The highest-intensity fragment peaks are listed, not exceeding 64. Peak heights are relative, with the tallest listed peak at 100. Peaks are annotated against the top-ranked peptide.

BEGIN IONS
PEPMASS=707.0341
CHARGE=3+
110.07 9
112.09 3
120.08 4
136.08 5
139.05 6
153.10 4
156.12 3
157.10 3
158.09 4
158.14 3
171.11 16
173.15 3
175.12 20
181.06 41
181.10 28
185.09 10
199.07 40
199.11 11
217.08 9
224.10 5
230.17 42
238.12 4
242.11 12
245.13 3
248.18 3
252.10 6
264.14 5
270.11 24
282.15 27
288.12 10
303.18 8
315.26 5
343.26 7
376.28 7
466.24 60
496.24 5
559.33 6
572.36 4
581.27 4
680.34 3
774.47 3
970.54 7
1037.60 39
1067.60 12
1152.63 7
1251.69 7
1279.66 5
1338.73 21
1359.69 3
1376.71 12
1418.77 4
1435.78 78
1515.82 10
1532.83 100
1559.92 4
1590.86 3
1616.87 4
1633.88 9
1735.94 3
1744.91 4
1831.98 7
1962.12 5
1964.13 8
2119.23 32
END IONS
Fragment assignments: 175.12 y1 | 466.24 y4 | 581.27 y5 | 680.34 y6 | 1037.60 y7 | 1152.63 y8 | 1251.69 y9 | 1338.73 y10 | 1435.78 y11 | 1532.83 y12 | 1633.88 y13 | 1831.98 y15 | 217.08 b2 | 288.12 b3 | 158.09 y1-NH3 | 245.13 y2-NH3 | 1515.82 y12-NH3 | 199.07 b2-H2O | 270.11 b3-H2O | 157.10 internal PS-CO | 171.11 internal PT-CO | 181.10 internal PT-H2O | 185.09 internal PS | 199.11 internal PT | 264.14 internal PPS-H2O | 282.15 internal PPS | 496.24 internal PPSVD | 572.36 internal VDK[TMT6plex] | 112.09 imm(R-NH3) | 120.08 imm(F) | 230.17 whole tag
Best hit: [Acetyl]-SSAPTTPPSVDK[TMT6plex]VDGFSR 99%
Species: Homo sapiens | Neutral mass: 2118.080 Da | Residues whose order the peaks leave open: S1-S2, P4-T5, G15-S17

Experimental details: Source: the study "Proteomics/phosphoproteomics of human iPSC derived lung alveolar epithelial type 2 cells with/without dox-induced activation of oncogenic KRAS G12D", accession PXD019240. Taxon: Homo sapiens. Protein cleavage by trypsin. Analysis was carried out on Q Exactive HF-X. Fragments with a clear isotope pattern were recalculated as singly charged ions.